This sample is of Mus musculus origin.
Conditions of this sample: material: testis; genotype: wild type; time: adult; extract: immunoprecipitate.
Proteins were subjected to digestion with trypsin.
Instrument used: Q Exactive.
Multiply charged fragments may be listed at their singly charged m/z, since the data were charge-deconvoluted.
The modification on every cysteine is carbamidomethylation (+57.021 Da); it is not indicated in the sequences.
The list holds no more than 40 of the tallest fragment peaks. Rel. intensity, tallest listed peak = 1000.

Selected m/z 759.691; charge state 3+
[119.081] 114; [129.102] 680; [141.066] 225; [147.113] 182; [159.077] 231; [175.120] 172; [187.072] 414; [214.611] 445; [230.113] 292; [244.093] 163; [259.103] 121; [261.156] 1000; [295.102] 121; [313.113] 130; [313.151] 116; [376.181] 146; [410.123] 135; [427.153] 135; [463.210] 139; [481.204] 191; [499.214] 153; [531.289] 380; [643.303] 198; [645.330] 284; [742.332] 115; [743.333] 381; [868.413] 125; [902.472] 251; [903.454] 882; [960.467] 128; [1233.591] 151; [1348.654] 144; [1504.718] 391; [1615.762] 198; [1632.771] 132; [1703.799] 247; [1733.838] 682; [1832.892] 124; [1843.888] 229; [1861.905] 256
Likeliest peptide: ADGNSVTQGVDTTQPSKQSN(deam)NK
Conf.: 0.90
Other candidates: ADGNSVTQGVDTTQPSKQSNN(deam)K [0.05]
Same sequence; the site is what is uncertain.
Elemental formula: C90H149N29O40 | Theoretical neutral mass: 2276.0517 Da | Matched intensity: 63% | Bond coverage: 14 of 21 | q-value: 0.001
Assigned peaks (best match): y1-H2O = 129.102, y1 = 147.113, a2 = 159.077, b2 = 187.072, int. TQ = 230.113, b3 = 244.093, int. GNS = 259.103, y2 = 261.156, int. QPS = 313.151, y3 = 376.181, b5-H2O = 427.153, y4 = 463.210, int. PSKQSN(deam) = 643.303, y8 = 903.454, y18++ = 960.467, y11 = 1233.591, y12 = 1348.654, y14 = 1504.718, y15-NH3 = 1615.762, y15 = 1632.771, y16 = 1733.838, y17 = 1832.892